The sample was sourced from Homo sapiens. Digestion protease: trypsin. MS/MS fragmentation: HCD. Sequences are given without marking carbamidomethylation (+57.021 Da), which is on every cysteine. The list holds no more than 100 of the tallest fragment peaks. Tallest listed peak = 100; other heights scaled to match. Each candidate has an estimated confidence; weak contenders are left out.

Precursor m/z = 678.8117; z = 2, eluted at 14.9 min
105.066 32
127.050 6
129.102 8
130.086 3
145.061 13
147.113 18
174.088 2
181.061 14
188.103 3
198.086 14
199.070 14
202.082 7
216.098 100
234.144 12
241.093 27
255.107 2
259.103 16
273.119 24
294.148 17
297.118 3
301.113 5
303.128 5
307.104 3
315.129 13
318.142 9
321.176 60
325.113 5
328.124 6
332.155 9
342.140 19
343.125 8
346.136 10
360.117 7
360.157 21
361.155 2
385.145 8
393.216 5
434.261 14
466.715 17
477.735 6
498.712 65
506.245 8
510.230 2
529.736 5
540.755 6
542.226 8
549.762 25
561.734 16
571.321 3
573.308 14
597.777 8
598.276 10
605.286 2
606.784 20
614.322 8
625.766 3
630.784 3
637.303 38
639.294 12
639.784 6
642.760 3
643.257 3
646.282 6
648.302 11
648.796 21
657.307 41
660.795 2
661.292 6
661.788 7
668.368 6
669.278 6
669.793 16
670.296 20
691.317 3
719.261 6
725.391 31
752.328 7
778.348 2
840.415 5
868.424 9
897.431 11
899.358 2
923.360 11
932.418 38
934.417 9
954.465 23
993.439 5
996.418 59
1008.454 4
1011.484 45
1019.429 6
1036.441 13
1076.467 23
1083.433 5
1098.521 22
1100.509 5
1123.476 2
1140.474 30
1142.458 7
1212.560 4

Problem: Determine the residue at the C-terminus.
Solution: Lysine [K].

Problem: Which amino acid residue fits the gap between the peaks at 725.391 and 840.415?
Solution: The distance between the peaks is 115.024, which fits the residue mass of aspartate (D), 115.027.

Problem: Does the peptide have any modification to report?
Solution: Yep: carbamylation on the N-terminus.

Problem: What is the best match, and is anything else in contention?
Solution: (carb)-TNSGGGDGPHISSK
Confidence in the match: 99%

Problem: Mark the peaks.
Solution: 129.10: y1-H2O, 130.09: y1-NH3, 145.06: b1, 147.11: y1, 202.08: int SGG, 234.14: y2, 241.09: b2-H2O, 259.10: b2, 318.14: a3, 321.18: y3, 328.12: b3-H2O, 346.14: b3, 385.15: b4-H2O, 434.26: y4, 477.74: y10²⁺, 506.25: y11²⁺, 540.76: y12-H2O²⁺, 549.76: y12²⁺, 571.32: y5, 597.78: y13-H2O²⁺, 598.28: y13-NH3²⁺, 606.78: y13²⁺, 668.37: y6, 670.30: precursor-NH3²⁺, 725.39: y7, 840.42: y8, 923.36: b10, 954.47: y10, 1008.45: a11, 1011.48: y11, 1036.44: b11, 1098.52: y12, 1123.48: b12, 1212.56: y13